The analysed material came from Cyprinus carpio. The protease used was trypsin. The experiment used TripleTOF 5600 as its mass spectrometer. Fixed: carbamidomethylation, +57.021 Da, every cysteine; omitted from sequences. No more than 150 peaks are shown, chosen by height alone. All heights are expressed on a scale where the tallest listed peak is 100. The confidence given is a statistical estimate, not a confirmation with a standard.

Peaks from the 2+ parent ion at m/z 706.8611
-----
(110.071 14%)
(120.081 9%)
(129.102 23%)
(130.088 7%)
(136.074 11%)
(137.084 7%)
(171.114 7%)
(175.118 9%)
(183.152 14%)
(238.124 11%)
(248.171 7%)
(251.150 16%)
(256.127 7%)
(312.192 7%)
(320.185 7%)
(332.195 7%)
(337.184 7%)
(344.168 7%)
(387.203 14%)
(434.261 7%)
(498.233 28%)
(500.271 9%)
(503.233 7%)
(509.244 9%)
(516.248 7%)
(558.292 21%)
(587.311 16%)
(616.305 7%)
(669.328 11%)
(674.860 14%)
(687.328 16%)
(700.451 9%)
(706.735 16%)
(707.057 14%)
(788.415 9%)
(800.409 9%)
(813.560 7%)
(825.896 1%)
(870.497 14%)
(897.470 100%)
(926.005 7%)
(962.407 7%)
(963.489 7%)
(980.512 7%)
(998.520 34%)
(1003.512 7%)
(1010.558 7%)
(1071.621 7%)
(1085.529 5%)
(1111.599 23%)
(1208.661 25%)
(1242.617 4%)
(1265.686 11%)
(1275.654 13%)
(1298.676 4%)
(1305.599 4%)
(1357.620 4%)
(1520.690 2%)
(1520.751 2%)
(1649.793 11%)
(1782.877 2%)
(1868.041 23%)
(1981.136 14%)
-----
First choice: M[Oxidation]GPLTPLEFYTK
Certainty: confident, 99%
Elemental formula: C66H101N13O19S
Precursor mass error: +1.3 ppm
Matched intensity: 48%
Bond coverage: 8 of 11
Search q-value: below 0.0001
Order not shown by the fragments: F9-K12
Assignments: 120.08 is imm. F | 129.10 is y1-H2O | 130.09 is y1-NH3 | 136.07 is imm. Y | 312.19 is internal PLT | 498.23 is b5-H2O | 516.25 is b5 | 558.29 is y4 | 669.33 is y5-H2O | 674.86 is p-CH4SO++ | 687.33 is y5 | 800.41 is y6 | 897.47 is y7 | 980.51 is y8-H2O | 998.52 is y8 | 1111.60 is y9 | 1208.66 is y10 | 1265.69 is y11